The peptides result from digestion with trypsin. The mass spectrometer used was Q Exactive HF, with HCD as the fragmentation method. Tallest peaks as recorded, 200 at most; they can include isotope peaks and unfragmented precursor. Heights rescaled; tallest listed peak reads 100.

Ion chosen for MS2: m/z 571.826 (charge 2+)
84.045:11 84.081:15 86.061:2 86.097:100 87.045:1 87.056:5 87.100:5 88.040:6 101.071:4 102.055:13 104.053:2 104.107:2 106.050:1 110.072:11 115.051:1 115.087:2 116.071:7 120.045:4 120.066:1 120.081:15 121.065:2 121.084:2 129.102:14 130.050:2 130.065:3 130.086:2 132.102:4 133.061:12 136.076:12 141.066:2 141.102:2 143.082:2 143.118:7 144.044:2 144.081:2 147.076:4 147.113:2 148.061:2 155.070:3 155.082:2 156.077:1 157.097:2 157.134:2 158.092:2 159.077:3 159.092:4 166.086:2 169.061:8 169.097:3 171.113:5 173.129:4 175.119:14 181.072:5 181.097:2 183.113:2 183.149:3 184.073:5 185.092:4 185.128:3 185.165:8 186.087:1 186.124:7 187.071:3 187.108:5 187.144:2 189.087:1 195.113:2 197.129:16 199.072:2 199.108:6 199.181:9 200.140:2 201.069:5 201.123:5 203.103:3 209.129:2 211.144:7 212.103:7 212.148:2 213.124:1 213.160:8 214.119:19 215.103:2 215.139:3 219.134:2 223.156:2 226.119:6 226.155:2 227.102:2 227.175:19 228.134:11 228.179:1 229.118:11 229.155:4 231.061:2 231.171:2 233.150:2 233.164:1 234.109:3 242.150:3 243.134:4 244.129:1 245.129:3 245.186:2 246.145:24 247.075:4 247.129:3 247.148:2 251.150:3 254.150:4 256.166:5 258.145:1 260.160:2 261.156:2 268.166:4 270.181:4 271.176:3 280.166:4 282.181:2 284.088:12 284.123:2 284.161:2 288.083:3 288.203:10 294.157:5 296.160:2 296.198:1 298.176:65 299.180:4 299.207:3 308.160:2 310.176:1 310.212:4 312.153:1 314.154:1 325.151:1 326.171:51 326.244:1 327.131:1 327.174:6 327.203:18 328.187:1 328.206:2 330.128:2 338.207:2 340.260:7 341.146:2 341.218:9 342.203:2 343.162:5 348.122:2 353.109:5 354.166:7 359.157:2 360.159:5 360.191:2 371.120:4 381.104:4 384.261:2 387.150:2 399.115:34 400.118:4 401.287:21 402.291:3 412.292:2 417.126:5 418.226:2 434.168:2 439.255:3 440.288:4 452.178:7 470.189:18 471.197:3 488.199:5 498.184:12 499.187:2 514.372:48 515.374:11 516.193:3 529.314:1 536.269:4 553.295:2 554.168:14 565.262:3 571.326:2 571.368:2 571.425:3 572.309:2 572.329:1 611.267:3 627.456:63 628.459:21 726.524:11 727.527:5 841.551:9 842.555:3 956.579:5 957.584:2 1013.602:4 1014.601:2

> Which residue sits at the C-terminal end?
Arginine, R.

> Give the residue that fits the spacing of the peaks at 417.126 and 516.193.
With a residue mass of 99.068, valine (V) matches the gap of 99.067.

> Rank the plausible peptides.
EGDDVIIILR (firm)

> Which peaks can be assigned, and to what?
175.12 y1, 288.20 y2, 401.29 y3, 514.37 y4, 627.46 y5, 726.52 y6, 841.55 y7, 956.58 y8, 1013.60 y9, 187.07 b2, 417.13 b4, 516.19 b5, 158.09 y1-NH3, 271.18 y2-NH3, 384.26 y3-NH3, 169.06 b2-H2O, 284.09 b3-H2O, 399.12 b4-H2O, 498.18 b5-H2O, 611.27 b6-H2O, 102.06 a1, 159.08 a2, 488.20 a5, 288.08 int. GDD, 326.24 int. VII, 328.19 int. DVI, 330.13 int. DDV, 340.26 int. III, 387.15 int. GDDV, 84.05 Imm-E-H2O, 86.10 Imm-L/I, 88.04 Imm-D, 87.10 Imm-L/I M+1, 400.12 b4-H2O M+1, 402.29 y3 M+1, 499.19 b5-H2O M+1, 515.37 y4 M+1, 628.46 y5 M+1, 727.53 y6 M+1, 842.56 y7 M+1, 957.58 y8 M+1, 1014.60 y9 M+1